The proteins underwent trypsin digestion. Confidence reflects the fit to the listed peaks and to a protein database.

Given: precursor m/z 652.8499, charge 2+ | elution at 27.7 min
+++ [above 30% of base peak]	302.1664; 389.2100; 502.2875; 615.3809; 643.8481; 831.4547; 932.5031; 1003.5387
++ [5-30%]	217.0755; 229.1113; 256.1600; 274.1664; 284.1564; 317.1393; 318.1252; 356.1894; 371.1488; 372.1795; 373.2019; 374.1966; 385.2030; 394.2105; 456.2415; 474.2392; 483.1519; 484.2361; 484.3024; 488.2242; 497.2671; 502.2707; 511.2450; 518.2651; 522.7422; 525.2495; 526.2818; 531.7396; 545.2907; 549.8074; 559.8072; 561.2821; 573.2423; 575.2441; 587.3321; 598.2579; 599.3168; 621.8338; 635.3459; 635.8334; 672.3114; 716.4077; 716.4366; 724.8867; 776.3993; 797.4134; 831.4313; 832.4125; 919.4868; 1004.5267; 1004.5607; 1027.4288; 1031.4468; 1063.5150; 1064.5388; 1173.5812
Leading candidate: TSIATDTIINQK (secure, 99%)
Intensity explained: 52%; Cleavages seen: 6 of 11
Peak annotations: b3-H2O = 284.1564; b3 = 302.1664; internal-INQ = 356.1894; b4 = 373.2019; y3 = 389.2100; b5-H2O = 456.2415; y9^2 = 502.2707; y10-H2O^2 = 549.8074; y5 = 615.3809; precursor-H2O^2 = 643.8481; b7-H2O = 672.3114; y6 = 716.4366; y7 = 831.4547; y8 = 932.5031; y9 = 1003.5387